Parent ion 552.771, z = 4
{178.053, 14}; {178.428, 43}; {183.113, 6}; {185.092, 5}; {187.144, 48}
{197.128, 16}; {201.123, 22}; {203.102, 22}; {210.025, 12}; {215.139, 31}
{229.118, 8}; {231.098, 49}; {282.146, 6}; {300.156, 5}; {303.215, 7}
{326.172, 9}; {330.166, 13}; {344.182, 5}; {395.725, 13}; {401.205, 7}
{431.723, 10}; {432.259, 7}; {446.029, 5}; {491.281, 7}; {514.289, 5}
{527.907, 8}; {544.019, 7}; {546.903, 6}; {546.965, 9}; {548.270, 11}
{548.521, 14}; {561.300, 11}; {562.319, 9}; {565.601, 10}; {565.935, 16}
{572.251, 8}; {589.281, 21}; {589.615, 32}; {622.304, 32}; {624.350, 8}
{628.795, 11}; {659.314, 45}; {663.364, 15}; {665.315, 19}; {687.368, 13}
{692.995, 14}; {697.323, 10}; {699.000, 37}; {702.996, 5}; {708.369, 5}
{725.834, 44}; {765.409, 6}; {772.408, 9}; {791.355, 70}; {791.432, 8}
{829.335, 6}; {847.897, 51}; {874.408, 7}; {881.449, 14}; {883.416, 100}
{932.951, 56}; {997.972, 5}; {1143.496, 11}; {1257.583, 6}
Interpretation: ITEVALMGHLSC(triox)DTKEERK
P(correct): 85%
Molecular formula: C90H154N26O34S2
Intensity explained: 75%
Protein match: Apolipoprotein B-100 (APOB, P04114)
Residues: 1101-1119
Species: Homo sapiens
Neutral mass: 2207.055 Da
Residues the ladder does not order: S11-D13, T14-K15, R18-K19
Ions assigned:
- 883.416: y15++
- 791.355: y13++
- 932.951: y16++
- 847.897: y14++
- 231.098: internal TE
- 187.144: a2
- 725.834: y12++
- 699.000: y18+++
- 589.615: y15+++ iso1
- 622.304: y16+++
- 215.139: b2
- 201.123: internal LS
- 203.102: internal TE-CO
- 589.281: y15+++
- 665.315: y17+++
- 565.935: y14+++ iso1
- 197.128: b2-H2O
- 548.521: prec-NH3++++
- 395.725: y6++
- 330.166: internal TEV
- 548.270: prec-H2O++++
- 561.300: y4
- 1143.496: y9
- 628.795: y10++
- 565.601: y14+++
- 697.323: y11++
- 326.172: b3-H2O
- 527.907: y13+++
- 572.251: y9++
- 229.118: internal EV
- 432.259: y3
- 401.205: internal TEVA
- 874.408: y15-H2O++
- 303.215: y2
- 282.146: internal EVA-H2O
- 183.113: internal LS-H2O
- 344.182: b3
- 300.156: internal EVA
- 514.289: b5

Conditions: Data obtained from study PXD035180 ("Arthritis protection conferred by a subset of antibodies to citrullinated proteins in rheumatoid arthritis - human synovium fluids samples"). Taxonomy: Homo sapiens. Recorded for this sample: material: synovial fluid, immunoprecipitated; clinical group: rheumatoid arthritis. The digesting enzyme was trypsin. Fragmentation by HCD; spectra measured on Orbitrap Fusion Lumos.